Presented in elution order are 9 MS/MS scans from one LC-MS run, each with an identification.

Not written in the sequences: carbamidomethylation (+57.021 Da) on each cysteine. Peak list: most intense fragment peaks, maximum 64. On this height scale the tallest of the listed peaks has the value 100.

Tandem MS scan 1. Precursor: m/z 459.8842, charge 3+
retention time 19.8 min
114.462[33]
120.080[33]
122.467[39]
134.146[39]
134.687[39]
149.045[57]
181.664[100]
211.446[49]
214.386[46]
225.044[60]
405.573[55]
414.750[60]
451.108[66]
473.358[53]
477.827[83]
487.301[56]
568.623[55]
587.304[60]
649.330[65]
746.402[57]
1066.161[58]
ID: GM[Oxidation]GGGQQQMSRPK (strong)
Molecular formula: C53H92N20O19S2; Precursor mass error: +1.4 ppm; Explained intensity: 15%; Backbone bonds with an ion: 3 of 12; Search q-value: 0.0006; Order not shown by the fragments: G1-M2, G3-Q7, Q8-M9, S10-K13
Identified fragments: 487.301 [y4]; 587.304 [y11++]; 746.402 [y6]

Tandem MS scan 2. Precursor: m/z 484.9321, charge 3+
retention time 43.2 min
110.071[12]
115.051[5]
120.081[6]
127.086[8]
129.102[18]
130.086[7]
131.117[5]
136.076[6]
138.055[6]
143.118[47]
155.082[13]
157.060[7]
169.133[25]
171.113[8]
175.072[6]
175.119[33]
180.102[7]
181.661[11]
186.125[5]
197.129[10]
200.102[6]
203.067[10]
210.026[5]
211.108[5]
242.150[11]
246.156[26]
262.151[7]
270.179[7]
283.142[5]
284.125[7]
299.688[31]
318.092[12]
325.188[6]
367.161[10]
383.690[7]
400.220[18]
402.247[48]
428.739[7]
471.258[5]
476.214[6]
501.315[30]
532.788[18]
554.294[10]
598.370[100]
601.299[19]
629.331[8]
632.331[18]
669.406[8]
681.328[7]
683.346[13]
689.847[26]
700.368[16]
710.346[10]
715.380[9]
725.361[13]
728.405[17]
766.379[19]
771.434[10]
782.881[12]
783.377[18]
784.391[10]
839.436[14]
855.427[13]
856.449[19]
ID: GKVDPGETAPVGAVR (very strong)
Molecular formula: C62H105N19O21; Precursor mass error: +0.8 ppm; Explained intensity: 39%; Backbone bonds with an ion: 9 of 14; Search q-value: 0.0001; Order not shown by the fragments: G1-K2, V3-D4, P5-G6, G12-V14
Identified fragments: 175.119 [y1]; 186.125 [b2]; 284.125 [internal PGE]; 299.688 [y6++]; 325.188 [internal APVG]; 383.690 [b8-H2O++]; 400.220 [b4]; 402.247 [y4]; 501.315 [y5]; 554.294 [b6]; 598.370 [y6]; 669.406 [y7]; 683.346 [b7]; 766.379 [b8-H2O]; 784.391 [b8]; 855.427 [b9]

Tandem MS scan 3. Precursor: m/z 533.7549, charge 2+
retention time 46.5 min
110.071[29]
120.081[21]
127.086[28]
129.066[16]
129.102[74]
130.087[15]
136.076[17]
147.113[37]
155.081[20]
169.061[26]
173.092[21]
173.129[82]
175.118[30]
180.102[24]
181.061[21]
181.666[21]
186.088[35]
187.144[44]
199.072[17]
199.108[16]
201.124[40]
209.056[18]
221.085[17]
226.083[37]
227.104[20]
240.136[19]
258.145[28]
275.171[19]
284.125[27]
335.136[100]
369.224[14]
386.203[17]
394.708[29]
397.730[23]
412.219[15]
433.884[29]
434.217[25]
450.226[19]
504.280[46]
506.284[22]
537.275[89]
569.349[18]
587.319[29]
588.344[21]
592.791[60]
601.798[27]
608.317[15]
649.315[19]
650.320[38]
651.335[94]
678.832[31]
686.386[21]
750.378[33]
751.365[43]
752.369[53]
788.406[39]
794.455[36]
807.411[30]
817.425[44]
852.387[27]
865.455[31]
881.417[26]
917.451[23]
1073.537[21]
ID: GQMVTM[Oxidation]LDR (strong)
Molecular formula: C42H75N13O15S2; Precursor mass error: +0.5 ppm; Explained intensity: 13%; Backbone bonds with an ion: 3 of 8; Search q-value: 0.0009; Order not shown by the fragments: G1-Q2, V4-D8
Identified fragments: 169.061 [b2-NH3]; 175.118 [y1]; 186.088 [b2]; 386.203 [y3-NH3]; 587.319 [y5-CH4SO]; 686.386 [y6-CH4SO]; 750.378 [y6]; 817.425 [y7-CH4SO]; 881.417 [y7]
Another precursor seems to contribute: ENGPEGVEHFTQQK, charge 3, m/z 533.92; its peaks: 147.113 [y1]; 275.171 [y2]; 504.280 [y4]; 788.406 [y6]; 917.451 [y7]; 1073.537 [y9]

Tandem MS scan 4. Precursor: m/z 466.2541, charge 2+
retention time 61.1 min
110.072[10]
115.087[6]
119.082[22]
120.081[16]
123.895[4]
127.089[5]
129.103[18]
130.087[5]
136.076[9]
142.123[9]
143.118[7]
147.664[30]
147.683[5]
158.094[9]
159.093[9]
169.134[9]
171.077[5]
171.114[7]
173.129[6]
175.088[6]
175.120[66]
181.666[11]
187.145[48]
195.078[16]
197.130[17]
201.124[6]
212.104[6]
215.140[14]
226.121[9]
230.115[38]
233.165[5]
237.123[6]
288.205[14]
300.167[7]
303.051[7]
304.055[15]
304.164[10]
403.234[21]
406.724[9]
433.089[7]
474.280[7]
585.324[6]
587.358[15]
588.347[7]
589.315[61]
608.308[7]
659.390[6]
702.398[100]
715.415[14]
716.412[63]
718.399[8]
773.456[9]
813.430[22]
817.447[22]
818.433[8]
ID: TQLWVER (very strong)
Molecular formula: C42H66N12O12; Precursor mass error: +1.4 ppm; Explained intensity: 40%; Backbone bonds with an ion: 5 of 6; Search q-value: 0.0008; Order not shown by the fragments: T1-Q2
Identified fragments: 158.094 [y1-NH3]; 159.093 [Imm-W]; 175.120 [y1]; 212.104 [b2-H2O]; 230.115 [b2]; 304.164 [y2]; 403.234 [y3]; 406.724 [y6-H2O++]; 589.315 [y4]; 702.398 [y5]; 813.430 [y6-NH3]

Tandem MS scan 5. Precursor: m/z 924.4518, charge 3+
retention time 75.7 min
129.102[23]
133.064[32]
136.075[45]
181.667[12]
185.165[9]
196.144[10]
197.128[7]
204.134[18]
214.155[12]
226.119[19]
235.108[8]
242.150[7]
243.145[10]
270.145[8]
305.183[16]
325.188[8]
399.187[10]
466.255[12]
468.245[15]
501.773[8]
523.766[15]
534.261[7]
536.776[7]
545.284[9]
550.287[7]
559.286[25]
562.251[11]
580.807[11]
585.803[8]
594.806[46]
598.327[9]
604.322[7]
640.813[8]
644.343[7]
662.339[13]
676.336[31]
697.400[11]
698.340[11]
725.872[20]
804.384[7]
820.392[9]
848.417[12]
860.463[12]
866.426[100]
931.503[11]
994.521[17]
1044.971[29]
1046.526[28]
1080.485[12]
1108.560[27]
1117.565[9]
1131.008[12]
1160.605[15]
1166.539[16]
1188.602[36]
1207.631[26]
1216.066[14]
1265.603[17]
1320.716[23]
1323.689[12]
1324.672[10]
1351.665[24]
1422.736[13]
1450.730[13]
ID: QIVVATAPQIGNTGWNGEDSESRGER (strong)
Molecular formula: C115H183N37O43; Precursor mass error: +2.4 ppm; Explained intensity: 13%; Backbone bonds with an ion: 8 of 25; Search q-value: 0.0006; Order not shown by the fragments: Q1-I2, P8-D19, S20-E21, S22-R26
Identified fragments: 214.155 [a2]; 242.150 [b2]; 604.322 [y5]; 820.392 [y7]; 1044.971 [y19++]; 1080.485 [y20++]; 1131.008 [y21++]; 1166.539 [y22++]; 1216.066 [y23++]; 1265.603 [y24++]
Another precursor seems to contribute: SRKPEVYADAAYVIVNKPATEYTGK, charge 3, m/z 924.15; its peaks: 204.134 [y2]; 305.183 [y3]; 468.245 [y4]; 697.400 [b6]; 698.340 [y6]; 860.463 [b7]; 866.426 [y8]; 931.503 [b8]; 994.521 [y9]; 1046.526 [b9]; 1108.560 [y10]; 1117.565 [b10]; 1188.602 [b11]; 1207.631 [y11]; 1320.716 [y12]; 1351.665 [b12]; 1450.730 [b13]

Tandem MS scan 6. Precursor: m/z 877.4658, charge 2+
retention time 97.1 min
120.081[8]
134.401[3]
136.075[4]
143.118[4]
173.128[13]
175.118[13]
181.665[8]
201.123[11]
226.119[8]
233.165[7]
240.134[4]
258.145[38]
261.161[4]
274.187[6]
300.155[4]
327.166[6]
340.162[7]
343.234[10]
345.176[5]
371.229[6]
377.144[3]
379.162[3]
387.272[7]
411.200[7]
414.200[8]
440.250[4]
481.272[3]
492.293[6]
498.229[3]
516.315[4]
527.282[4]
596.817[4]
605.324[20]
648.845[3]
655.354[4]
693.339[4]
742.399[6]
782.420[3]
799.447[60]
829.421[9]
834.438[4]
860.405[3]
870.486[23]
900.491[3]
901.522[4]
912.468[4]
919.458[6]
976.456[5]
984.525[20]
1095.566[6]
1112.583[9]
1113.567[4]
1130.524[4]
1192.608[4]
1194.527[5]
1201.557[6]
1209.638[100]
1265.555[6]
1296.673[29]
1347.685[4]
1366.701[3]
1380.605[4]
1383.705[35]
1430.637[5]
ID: SLGLSSPQNAPWEIVR (very strong)
Molecular formula: C78H124N22O24; Precursor mass error: +0.7 ppm; Explained intensity: 73%; Backbone bonds with an ion: 13 of 15; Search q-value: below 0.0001; Order not shown by the fragments: S1-L2, P11-W12
Identified fragments: 173.128 [a2]; 175.118 [y1]; 201.123 [b2]; 226.119 [internal PQ]; 240.134 [b3-H2O]; 258.145 [b3]; 274.187 [y2]; 340.162 [internal PQN]; 343.234 [a4]; 345.176 [internal GLSS]; 371.229 [b4]; 387.272 [y3]; 411.200 [internal PQNA]; 440.250 [b5-H2O]; 516.315 [y4]; 527.282 [b6-H2O]; 605.324 [y10++]; 648.845 [y11++]; 782.420 [y6-NH3]; 799.447 [y6]; 870.486 [y7]; 984.525 [y8]; 1095.566 [y9-NH3]; 1112.583 [y9]; 1192.608 [y10-NH3]; 1209.638 [y10]; 1296.673 [y11]; 1383.705 [y12]

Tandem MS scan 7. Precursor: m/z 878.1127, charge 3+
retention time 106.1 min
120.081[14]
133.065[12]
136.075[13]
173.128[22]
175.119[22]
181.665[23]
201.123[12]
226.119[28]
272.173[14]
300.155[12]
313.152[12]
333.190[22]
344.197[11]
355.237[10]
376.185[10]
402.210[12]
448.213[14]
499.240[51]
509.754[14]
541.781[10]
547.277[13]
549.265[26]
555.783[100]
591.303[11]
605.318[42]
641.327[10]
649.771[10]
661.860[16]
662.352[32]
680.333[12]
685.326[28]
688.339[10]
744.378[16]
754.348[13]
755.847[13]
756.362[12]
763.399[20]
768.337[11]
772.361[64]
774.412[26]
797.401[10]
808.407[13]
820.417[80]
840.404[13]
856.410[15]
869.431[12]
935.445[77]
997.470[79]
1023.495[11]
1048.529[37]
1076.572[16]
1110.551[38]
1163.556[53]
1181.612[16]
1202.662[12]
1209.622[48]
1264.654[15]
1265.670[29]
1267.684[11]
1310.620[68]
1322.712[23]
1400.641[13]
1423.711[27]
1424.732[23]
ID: RASSPGESPQLVIFDLDGTLTDSAR (very strong)
Molecular formula: C112H182N32O41; Precursor mass error: +0.9 ppm; Explained intensity: 68%; Backbone bonds with an ion: 17 of 24; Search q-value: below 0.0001; Order not shown by the fragments: R1-S4, P5-E7, P9-Q10, S23-A24
Identified fragments: 120.081 [Imm-F]; 175.119 [y1]; 226.119 [internal PQ]; 313.152 [internal SPQ]; 333.190 [y3]; 376.185 [internal IFD]; 402.210 [b4]; 448.213 [y4]; 499.240 [b10++]; 549.265 [y5]; 555.783 [b11++]; 605.318 [b12++]; 661.860 [b13++]; 662.352 [y6]; 685.326 [b7]; 754.348 [b8-H2O]; 763.399 [y7]; 772.361 [b8]; 820.417 [y8]; 935.445 [y9]; 997.470 [b10]; 1048.529 [y10]; 1110.551 [b11]; 1163.556 [y11]; 1209.622 [b12]; 1310.620 [y12]; 1322.712 [b13]; 1423.711 [y13]

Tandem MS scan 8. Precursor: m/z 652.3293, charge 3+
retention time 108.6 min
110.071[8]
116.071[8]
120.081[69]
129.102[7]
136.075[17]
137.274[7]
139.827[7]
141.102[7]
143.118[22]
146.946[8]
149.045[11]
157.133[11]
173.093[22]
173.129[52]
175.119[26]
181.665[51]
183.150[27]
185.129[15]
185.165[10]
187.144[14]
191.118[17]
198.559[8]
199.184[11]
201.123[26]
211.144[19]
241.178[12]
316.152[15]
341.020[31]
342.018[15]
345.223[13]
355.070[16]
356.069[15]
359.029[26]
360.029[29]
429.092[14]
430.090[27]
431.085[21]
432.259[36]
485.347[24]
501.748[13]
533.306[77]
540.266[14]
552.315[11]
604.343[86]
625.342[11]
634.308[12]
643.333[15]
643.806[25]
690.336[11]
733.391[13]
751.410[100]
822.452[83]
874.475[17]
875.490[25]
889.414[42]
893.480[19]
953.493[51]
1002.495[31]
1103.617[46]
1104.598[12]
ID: IAISSGCAELMAFATSAVR (very strong)
Molecular formula: C83H139N23O27S2; Precursor mass error: +0.4 ppm; Explained intensity: 51%; Backbone bonds with an ion: 10 of 18; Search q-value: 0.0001; Order not shown by the fragments: I1-A2, I3-E9, A17-V18
Identified fragments: 120.081 [Imm-F]; 157.133 [a2]; 173.093 [internal AT]; 173.129 [internal IS-CO]; 175.119 [y1]; 185.129 [b2]; 201.123 [internal IS]; 345.223 [y3]; 432.259 [y4]; 533.306 [y5]; 604.343 [y6]; 733.391 [y7-H2O]; 751.410 [y7]; 822.452 [y8]; 889.414 [b9]; 953.493 [y9]; 1002.495 [b10]

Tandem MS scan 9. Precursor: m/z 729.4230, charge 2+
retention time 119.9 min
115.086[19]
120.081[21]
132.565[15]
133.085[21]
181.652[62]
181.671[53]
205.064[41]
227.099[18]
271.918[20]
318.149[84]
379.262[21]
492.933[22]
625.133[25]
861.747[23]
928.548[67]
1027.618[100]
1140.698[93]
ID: M[Oxidation]GLLVDDLLLLAR (strong)
Molecular formula: C65H116N16O19S; Precursor mass error: -0.6 ppm; Explained intensity: 55%; Backbone bonds with an ion: 4 of 12; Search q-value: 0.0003; Order not shown by the fragments: M1-G2, D6-R13
Identified fragments: 205.064 [b2]; 318.149 [b3]; 928.548 [y8]; 1027.618 [y9]; 1140.698 [y10]

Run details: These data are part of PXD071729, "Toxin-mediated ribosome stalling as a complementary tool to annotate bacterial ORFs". Source organism: Mycobacterium tuberculosis H37Rv. Proteins were cut into peptides with trypsin. MS instrument: Orbitrap Eclipse.